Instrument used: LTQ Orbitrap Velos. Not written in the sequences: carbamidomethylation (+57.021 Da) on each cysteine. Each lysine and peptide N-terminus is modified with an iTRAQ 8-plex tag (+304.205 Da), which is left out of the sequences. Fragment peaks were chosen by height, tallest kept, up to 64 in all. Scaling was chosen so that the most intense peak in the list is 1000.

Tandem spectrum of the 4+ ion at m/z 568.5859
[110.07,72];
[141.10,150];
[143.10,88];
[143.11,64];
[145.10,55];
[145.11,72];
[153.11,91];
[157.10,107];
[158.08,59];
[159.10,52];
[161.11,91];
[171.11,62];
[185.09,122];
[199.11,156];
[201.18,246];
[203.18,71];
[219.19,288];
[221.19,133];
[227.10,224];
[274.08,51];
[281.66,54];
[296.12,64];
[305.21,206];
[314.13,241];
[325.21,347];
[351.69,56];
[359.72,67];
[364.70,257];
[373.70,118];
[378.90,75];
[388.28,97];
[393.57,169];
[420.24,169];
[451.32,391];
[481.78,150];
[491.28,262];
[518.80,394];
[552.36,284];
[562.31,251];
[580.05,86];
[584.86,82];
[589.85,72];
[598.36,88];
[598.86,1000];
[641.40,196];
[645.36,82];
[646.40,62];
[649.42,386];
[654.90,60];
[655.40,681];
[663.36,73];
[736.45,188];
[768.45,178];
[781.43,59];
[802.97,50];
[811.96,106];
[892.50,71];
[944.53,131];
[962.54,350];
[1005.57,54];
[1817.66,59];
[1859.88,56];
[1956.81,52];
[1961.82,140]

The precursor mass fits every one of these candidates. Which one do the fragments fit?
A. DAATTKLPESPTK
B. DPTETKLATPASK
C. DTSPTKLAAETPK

Option A: DAATTKLPESPTK. Count of matched b and y ions: 15 for A, 2 for B and 5 for C.

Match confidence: 0.99
Identified fragments: 157.10 is internal-SP-CO, 171.11 is internal-PT-CO, 185.09 is internal-SP, 199.11 is internal-PT, 227.10 is internal-PE, 296.12 is internal-PES-H2O, 305.21 is whole tag, 314.13 is internal-PES, 325.21 is y3^2, 359.72 is y4-H2O^2, 420.24 is b1, 451.32 is y1, 481.78 is y6^2, 491.28 is b2, 552.36 is y2, 562.31 is b3, 589.85 is b6-H2O^2, 598.86 is b6^2, 645.36 is b4-H2O, 646.40 is b7-H2O^2, 649.42 is y3, 655.40 is b7^2, 663.36 is b4, 736.45 is y4, 768.45 is b9^2, 811.96 is b10^2, 944.53 is y6-H2O, 962.54 is y6